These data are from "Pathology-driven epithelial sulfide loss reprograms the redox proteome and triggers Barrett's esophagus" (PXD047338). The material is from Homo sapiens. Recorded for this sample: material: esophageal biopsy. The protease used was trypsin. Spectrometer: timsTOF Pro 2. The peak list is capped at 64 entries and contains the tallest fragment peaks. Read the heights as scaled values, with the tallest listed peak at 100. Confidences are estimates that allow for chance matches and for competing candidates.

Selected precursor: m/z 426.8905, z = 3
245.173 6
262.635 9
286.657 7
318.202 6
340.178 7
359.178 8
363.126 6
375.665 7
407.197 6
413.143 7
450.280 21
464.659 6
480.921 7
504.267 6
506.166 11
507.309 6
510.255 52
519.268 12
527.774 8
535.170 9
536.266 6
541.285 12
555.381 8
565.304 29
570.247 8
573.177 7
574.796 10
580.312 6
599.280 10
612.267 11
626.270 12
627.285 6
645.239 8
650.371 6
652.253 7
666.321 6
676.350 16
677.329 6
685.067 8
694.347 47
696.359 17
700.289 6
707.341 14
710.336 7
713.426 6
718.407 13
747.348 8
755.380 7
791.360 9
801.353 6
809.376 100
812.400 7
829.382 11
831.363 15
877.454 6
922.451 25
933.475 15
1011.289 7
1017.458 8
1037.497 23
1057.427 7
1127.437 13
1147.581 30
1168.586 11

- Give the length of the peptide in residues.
  Peptide length = 10 residues.

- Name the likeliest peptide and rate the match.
  LKDIDEDFKR, near certain

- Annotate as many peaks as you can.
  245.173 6 ?
262.635 9 ?
286.657 7 ?
318.202 6 ?
340.178 7 b3-17
359.178 8 ?
363.126 6 ?
375.665 7 ?
407.197 6 ?
413.143 7 ?
450.280 21 y3
464.659 6 ?
480.921 7 ?
504.267 6 ?
506.166 11 ?
507.309 6 ?
510.255 52 ?
519.268 12 ?
527.774 8 ?
535.170 9 ?
536.266 6 ?
541.285 12 ?
555.381 8 ?
565.304 29 y4
570.247 8 ?
573.177 7 ?
574.796 10 ?
580.312 6 ?
599.280 10 ?
612.267 11 ?
626.270 12 ?
627.285 6 ?
645.239 8 ?
650.371 6 ?
652.253 7 ?
666.321 6 ?
676.350 16 y5-18
677.329 6 y5-17
685.067 8 ?
694.347 47 y5
696.359 17 b6-18
700.289 6 ?
707.341 14 ?
710.336 7 ?
713.426 6 ?
718.407 13 ?
747.348 8 ?
755.380 7 ?
791.360 9 y6-18
801.353 6 ?
809.376 100 y6
812.400 7 ?
829.382 11 b7
831.363 15 ?
877.454 6 ?
922.451 25 y7
933.475 15 ?
1011.289 7 ?
1017.458 8 ?
1037.497 23 y8
1057.427 7 ?
1127.437 13 ?
1147.581 30 y9-18
1168.586 11 ?

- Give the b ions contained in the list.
  b7.

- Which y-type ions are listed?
  y3, y4, y5, y6, y7 and y8.